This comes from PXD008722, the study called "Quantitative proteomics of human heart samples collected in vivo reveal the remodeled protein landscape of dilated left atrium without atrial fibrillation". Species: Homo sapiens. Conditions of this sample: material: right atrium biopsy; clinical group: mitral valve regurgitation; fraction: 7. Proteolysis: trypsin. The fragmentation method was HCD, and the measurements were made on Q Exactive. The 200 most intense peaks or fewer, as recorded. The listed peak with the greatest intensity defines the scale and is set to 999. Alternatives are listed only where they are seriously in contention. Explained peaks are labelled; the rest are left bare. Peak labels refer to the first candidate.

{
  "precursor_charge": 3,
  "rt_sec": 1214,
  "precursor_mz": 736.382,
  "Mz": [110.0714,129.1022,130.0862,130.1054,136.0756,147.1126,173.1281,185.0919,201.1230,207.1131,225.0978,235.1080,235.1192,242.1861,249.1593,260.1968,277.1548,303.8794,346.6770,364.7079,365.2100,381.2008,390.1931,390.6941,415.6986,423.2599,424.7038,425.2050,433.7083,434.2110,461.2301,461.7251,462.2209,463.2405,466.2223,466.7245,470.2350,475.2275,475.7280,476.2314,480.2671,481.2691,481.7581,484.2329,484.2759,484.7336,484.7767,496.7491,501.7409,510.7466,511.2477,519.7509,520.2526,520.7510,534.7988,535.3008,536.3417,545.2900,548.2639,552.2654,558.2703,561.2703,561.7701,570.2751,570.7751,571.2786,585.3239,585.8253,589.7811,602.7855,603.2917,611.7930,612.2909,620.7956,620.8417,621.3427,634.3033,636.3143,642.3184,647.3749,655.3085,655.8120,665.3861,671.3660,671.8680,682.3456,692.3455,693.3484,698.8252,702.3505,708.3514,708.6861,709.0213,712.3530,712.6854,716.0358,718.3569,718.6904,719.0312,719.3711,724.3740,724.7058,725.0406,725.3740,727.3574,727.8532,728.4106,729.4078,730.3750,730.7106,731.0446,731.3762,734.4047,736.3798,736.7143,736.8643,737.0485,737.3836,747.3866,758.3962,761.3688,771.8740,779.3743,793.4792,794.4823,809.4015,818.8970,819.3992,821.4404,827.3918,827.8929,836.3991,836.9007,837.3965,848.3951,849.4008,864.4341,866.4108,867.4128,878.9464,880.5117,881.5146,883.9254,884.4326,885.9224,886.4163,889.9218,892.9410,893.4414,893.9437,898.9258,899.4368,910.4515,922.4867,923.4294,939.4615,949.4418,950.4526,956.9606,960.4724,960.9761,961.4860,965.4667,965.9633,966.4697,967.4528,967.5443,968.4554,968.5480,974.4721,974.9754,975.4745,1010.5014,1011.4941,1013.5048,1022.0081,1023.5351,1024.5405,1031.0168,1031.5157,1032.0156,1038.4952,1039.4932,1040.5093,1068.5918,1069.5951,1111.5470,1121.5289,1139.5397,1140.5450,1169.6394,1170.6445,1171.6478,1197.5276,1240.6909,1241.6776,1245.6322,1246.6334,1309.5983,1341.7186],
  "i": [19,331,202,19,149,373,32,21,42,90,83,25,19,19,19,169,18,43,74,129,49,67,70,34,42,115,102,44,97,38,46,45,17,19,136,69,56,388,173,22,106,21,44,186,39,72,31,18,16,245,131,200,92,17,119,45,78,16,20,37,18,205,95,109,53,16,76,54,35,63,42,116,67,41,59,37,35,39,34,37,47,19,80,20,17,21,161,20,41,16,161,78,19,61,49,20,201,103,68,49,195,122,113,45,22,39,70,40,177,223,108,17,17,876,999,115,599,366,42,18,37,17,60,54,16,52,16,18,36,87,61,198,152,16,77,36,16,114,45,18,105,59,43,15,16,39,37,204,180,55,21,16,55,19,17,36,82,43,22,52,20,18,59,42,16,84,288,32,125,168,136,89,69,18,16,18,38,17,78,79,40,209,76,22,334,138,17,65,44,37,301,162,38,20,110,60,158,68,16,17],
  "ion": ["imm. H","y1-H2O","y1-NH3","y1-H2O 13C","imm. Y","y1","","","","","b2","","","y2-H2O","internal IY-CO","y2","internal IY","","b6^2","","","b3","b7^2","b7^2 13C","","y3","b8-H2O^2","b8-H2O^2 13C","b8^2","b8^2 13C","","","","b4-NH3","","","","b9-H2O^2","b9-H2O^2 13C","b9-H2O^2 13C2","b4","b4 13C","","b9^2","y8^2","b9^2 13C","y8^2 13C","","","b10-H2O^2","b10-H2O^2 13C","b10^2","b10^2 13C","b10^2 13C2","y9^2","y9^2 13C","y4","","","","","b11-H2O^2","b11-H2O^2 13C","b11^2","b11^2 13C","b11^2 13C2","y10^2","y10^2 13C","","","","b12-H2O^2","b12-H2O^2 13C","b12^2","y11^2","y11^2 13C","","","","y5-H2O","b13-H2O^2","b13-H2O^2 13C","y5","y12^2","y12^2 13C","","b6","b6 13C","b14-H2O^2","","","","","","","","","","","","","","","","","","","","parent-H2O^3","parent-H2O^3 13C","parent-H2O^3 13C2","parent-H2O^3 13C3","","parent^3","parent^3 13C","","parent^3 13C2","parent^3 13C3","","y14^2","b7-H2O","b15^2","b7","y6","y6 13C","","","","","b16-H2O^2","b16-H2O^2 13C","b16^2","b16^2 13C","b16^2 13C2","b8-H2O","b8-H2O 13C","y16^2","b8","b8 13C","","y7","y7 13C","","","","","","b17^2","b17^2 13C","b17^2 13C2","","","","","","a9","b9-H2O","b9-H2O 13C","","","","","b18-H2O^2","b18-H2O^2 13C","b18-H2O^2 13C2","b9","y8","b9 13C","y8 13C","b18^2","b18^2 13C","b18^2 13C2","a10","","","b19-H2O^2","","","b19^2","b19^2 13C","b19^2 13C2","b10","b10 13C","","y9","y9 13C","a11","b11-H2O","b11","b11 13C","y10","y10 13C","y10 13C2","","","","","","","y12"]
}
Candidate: SHRVPDSSTATTSSKEIYLK
Posterior probability: 0.99
Other possibilities: none
Calculated mass: 2206.1230 Da
Backbone bonds with an ion: 17 of 19
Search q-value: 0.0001
Protein match: A-kinase anchor protein SPHKAP (SPHKAP, Q2M3C7)
Protein positions: 817-836
Organism: Homo sapiens
Neutral mass: 2206.124 Da
Stretches of unproven order: S1-H2, P5-D6